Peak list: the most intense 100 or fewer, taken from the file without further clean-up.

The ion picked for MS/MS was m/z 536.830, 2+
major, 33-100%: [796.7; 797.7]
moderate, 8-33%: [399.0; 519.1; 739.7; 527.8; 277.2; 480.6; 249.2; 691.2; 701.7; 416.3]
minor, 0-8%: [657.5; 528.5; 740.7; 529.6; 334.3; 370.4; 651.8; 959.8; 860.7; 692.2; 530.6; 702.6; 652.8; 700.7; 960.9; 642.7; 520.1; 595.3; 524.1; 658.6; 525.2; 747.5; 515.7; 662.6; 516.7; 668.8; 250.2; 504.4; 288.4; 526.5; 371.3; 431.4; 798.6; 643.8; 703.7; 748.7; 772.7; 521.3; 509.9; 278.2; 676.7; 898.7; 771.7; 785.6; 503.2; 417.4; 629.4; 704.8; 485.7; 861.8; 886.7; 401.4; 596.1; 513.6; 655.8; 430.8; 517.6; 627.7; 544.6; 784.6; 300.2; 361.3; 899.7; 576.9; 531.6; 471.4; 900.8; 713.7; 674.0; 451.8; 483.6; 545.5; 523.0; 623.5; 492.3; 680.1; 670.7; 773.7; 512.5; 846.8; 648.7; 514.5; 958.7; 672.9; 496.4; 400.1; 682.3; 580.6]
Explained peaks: y7 = 796.7, y7+i = 797.7, y7(2+) = 399.0, y6 = 739.7, precursor-18(2+) = 527.8, b2 = 277.2, y8(2+) = 480.6, a2 = 249.2, y3 = 416.3, b6 = 657.5, y6+i = 740.7, b3 = 334.3, y6(2+) = 370.4, y8 = 959.8, y8+i = 960.9, b6+i = 658.6, y2 = 288.4, b4 = 431.4, y3+i = 417.4
Top candidate: IYGPLIQLR
Probability correct: 99%
Modifications: none
Elemental formula: C51H85N13O12
Intensity explained: 60%
Bonds covered: 6 of 8
Measured neutral mass: 1071.645 Da
Stretches of unproven order: L8-R9

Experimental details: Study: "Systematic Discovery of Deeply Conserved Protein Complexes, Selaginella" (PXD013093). Taxon: Selaginella moellendorffii. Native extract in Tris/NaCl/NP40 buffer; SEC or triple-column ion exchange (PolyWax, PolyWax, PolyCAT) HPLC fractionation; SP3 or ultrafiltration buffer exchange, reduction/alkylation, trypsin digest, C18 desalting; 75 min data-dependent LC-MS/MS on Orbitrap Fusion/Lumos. Sample details: run type: fraction series; material: green tissue; extract: native protein extract, size exclusion chromatography; fraction: SEC fraction 23. The protease here was trypsin. Analysis was carried out on Orbitrap Fusion Lumos. Fragments were measured at unit resolution, so match them within 0.5 m/z.